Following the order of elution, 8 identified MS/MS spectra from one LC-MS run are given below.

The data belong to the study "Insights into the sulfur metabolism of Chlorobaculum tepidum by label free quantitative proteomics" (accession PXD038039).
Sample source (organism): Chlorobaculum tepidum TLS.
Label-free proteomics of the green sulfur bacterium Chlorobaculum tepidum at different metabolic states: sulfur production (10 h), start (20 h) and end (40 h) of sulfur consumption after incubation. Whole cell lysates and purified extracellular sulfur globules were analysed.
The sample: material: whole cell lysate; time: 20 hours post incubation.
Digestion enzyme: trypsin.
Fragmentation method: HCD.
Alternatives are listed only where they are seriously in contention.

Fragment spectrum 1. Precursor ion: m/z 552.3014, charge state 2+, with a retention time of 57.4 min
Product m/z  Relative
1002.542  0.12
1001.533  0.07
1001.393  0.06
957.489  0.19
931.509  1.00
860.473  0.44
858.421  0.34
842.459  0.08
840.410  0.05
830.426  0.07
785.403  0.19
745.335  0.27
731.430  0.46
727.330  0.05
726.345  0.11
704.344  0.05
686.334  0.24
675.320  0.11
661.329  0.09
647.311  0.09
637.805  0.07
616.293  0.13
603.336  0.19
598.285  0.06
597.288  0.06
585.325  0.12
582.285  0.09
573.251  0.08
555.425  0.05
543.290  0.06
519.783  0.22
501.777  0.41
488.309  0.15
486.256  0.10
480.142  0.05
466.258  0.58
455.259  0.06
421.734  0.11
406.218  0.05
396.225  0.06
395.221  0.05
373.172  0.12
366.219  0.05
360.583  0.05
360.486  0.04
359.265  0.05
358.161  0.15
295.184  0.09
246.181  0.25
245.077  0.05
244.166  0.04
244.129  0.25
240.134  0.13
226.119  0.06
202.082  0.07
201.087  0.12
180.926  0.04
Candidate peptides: {"TAAEKDELVK": 0.99}
Theoretical neutral mass: 1102.5870 Da
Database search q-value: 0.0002
Protein match: Cytochrome c, putative (CT1704, Q8KBS9)
Stretches of unproven order: none
What each peak is: internal-AE (201.087), b3-H2O (226.119), b3 (244.129), internal-DE (245.077), y2 (246.181), internal-DEL (358.161), y3 (359.265), y6(2+) (366.219), b4 (373.172), y7-H2O(2+) (421.734), y8(2+) (466.258), internal-KDEL (486.256), y4 (488.309), y9(2+) (501.777), precursor-H2O(2+) (543.290), y5-H2O (585.325), b6-H2O (598.285), y5 (603.336), b6 (616.293), b7-H2O (727.330), y6 (731.430), b7 (745.335), a8 (830.426), b8-H2O (840.410), y7-H2O (842.459), b8 (858.421), y7 (860.473), y8 (931.509), b9 (957.489), y9 (1002.542)

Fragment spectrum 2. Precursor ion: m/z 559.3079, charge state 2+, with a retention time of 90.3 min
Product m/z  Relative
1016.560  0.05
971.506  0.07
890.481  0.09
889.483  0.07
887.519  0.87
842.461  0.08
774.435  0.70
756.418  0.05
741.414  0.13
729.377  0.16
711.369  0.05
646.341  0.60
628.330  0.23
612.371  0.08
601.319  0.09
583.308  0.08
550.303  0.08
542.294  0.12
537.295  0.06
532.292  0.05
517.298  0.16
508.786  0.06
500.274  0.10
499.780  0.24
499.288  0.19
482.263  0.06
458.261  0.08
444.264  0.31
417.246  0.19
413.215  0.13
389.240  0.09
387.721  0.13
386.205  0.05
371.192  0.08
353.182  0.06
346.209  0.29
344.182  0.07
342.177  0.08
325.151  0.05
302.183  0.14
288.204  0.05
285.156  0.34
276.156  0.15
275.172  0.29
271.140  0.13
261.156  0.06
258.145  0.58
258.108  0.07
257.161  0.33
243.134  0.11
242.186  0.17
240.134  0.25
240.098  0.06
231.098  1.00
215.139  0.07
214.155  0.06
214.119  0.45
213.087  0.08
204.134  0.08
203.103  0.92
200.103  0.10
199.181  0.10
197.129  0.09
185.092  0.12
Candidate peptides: {"TELKEQLEK": 0.99}
Theoretical neutral mass: 1116.6027 Da
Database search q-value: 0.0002
Protein match: DNA-directed RNA polymerase subunit alpha (rpoA, Q8KAJ8)
Stretches of unproven order: none
What each peak is: a2 (203.103), b2-H2O (213.087), internal-EL-CO (215.139), b2 (231.098), internal-EQ-H2O (240.098), internal-LK (242.186), internal-EL (243.134), internal-EQ (258.108), y2-H2O (258.145), y2 (276.156), b3 (344.182), internal-EQL-H2O (353.182), internal-EQL (371.192), internal-KEQ (386.205), y6(2+) (387.721), y3 (389.240), y7(2+) (444.264), y4-H2O (499.288), y8-H2O(2+) (499.780), y4-NH3 (500.274), y8(2+) (508.786), y4 (517.298), precursor-H2O(2+) (550.303), b5-H2O (583.308), b5 (601.319), y5-H2O (628.330), y5 (646.341), b6-H2O (711.369), b6 (729.377), y6-H2O (756.418), y6 (774.435), b7 (842.461), y7 (887.519), b8 (971.506), y8 (1016.560)

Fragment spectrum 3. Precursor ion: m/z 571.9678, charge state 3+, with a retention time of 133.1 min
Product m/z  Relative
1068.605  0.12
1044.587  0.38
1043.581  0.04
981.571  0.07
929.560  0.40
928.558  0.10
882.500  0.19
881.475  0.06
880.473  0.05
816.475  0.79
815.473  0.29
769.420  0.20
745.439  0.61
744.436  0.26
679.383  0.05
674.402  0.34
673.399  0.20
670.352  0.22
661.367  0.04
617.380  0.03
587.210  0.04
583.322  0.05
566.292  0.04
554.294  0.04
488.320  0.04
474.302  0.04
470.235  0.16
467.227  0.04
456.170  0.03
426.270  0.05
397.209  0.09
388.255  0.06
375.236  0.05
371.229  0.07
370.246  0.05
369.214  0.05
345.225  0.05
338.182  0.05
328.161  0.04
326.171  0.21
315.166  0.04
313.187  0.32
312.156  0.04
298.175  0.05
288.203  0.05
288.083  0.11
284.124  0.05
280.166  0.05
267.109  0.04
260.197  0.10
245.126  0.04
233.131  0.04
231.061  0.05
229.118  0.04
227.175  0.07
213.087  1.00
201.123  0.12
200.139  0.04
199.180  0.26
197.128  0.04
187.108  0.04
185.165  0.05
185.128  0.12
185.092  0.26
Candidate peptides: {"ILDDGMSVLVSIHEGK at M+1": 0.99}
Theoretical neutral mass: 1711.8815 Da
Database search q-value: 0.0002
Protein match: Pseudouridine synthase (rsuA, Q8KF53)
Stretches of unproven order: D3-M6, H13-K16
What each peak is: y2-NH3 (187.108), a2 (199.180), b2 (227.175), y3-H2O (315.166), y4 (470.235), y5-NH3 (566.292), y5 (583.322), y6 (670.352), y7 (769.420), y8 (882.500), y9 (981.571), y10 (1068.605)

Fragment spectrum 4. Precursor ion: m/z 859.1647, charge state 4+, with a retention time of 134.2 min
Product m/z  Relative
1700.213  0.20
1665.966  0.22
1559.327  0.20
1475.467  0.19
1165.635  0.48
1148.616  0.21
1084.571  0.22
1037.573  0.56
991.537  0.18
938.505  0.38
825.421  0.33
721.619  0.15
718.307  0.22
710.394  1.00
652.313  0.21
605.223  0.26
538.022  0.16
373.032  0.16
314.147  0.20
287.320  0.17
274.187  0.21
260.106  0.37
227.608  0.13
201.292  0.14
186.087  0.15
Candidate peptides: {"MQETDIQTAQNASTEYGATNIQVLDGIEHVR at M+1": 0.85}
Theoretical neutral mass: 3431.6263 Da
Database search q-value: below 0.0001
Protein match: DNA gyrase subunit B (gyrB, Q8KAA3)
Stretches of unproven order: M1-Q2, E3-D5, Q7-I21, G26-H29, V30-R31
What each peak is: internal-NA (186.087), b2 (260.106), y2 (274.187), internal-AQN (314.147), b5 (605.223), y6 (710.394), b6 (718.307), y7 (825.421), y8 (938.505), y9 (1037.573), y10-NH3 (1148.616), y10 (1165.635)

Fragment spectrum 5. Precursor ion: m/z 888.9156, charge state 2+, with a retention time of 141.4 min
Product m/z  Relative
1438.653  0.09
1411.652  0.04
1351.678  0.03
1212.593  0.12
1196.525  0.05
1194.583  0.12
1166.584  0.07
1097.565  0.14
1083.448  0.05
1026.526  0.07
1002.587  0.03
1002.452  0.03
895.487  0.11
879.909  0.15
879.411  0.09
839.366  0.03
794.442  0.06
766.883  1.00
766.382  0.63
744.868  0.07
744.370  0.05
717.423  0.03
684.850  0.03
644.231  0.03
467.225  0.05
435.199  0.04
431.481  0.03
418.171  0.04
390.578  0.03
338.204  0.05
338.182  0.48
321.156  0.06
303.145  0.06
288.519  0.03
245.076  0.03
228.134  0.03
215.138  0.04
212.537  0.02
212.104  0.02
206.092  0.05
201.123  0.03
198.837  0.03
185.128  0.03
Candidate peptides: {"EDYRDAMTTLLEYR at M+1": 0.99}
Theoretical neutral mass: 1774.8196 Da
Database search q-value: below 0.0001
Protein match: Transcriptional regulator (CT1571, Q8KC55)
Stretches of unproven order: E1-D2, Y13-R14
What each peak is: internal-TL (215.138), b2 (245.076), y2-NH3 (321.156), y2 (338.182), internal-DYR (435.199), y3 (467.225), y11(2+) (684.850), y12(2+) (766.382), y12(2+) 13C (766.883), y6 (794.442), precursor-H2O(2+) (879.411), precursor-NH3(2+) (879.909), y7 (895.487), y8 (1026.526), b9 (1083.448), y9 (1097.565), y10-H2O (1194.583), b10 (1196.525), y10 (1212.593), y11-NH3 (1351.678), b12 (1438.653)

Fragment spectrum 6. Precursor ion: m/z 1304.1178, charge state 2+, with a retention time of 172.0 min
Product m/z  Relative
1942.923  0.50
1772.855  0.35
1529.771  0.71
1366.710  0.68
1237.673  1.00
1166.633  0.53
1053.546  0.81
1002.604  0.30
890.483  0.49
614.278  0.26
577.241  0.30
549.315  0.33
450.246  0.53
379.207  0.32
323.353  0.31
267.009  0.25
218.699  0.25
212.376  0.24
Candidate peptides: {"VNGESISM[Oxidation]NEYEALYNNIVAGFR at M+1": 0.85}
Theoretical neutral mass: 2605.2119 Da
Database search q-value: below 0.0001
Protein match: Peptidyl-prolyl cis-trans isomerase, PpiC-type (CT0203, Q8KFW7)
Stretches of unproven order: V1-M8, N9-E10, N16-I18, G21-R23
What each peak is: y3 (379.207), y4 (450.246), y5 (549.315), y8 (890.483), y9 (1053.546), y10 (1166.633), y11 (1237.673), y12 (1366.710), y13 (1529.771), y15 (1772.855), y17-CH4SO (1942.923)

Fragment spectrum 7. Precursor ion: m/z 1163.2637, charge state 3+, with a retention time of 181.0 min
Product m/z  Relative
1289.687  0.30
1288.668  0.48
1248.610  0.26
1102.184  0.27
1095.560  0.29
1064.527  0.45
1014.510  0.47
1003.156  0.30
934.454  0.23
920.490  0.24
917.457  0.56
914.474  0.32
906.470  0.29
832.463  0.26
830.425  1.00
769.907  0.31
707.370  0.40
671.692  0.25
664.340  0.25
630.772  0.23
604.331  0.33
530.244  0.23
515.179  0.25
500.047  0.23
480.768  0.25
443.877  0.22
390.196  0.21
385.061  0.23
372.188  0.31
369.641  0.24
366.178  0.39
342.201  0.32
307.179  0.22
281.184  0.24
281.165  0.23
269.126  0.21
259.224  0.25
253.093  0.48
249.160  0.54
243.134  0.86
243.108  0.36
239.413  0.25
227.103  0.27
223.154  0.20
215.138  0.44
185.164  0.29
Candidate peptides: {"ELVIHDPEILEHISAEEINQLFSPETIQDK at M+1": 0.85}
Theoretical neutral mass: 3485.7566 Da
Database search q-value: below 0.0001
Protein match: Adenylosuccinate lyase (purB, Q8KDQ6)
Stretches of unproven order: E1-L2, I4-D6, P7-E11, H12-I13, S14-L21, P24-E25, T26-I27, Q28-K30
What each peak is: a2 (215.138), b2 (243.134), b3 (342.201), internal-IHD (366.178), y3-H2O (372.188), y3 (390.196), y5 (604.331), b6 (707.370), b13(2+) (769.907), y7 (830.425), y8 (917.457), y9 (1064.527), b11 (1288.668)

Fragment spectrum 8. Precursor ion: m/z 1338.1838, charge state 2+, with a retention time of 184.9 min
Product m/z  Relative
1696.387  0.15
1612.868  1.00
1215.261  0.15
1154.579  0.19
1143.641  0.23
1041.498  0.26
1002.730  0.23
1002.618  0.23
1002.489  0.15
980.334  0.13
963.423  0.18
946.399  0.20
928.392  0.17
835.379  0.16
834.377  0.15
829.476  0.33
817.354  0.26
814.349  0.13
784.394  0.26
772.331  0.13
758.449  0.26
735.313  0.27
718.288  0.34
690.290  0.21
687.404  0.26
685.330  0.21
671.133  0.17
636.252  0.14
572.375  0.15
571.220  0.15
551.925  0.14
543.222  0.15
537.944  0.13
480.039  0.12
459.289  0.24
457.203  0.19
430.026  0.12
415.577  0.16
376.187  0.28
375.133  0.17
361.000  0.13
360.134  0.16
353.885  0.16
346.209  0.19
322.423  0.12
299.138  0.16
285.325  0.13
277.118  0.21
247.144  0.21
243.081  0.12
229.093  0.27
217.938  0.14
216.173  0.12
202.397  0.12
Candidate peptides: {"VFEMNNVEVPVSWSQVAADILAQK at M+1": 0.99}
Theoretical neutral mass: 2673.3472 Da
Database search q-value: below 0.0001
Protein match: Vitamin B12-dependent ribonucleotide reductase (CT0578, Q8KEV4)
Stretches of unproven order: V1-F2, M4-N6, P10-W13, S14-V16, A22-K24
What each peak is: internal-NN (229.093), b2 (247.144), internal-FE (277.118), y3 (346.209), internal-MNN (360.134), internal-EMN (375.133), b3 (376.187), internal-NNVE (457.203), y4 (459.289), y5 (572.375), internal-PVSWSQ (685.330), y6 (687.404), b6-NH3 (718.288), b6 (735.313), y7 (758.449), b7-NH3 (817.354), y8 (829.476), b7 (834.377), b7 13C (835.379), b8-NH3 (946.399), b8 (963.423), y11 (1143.641), y15 (1612.868)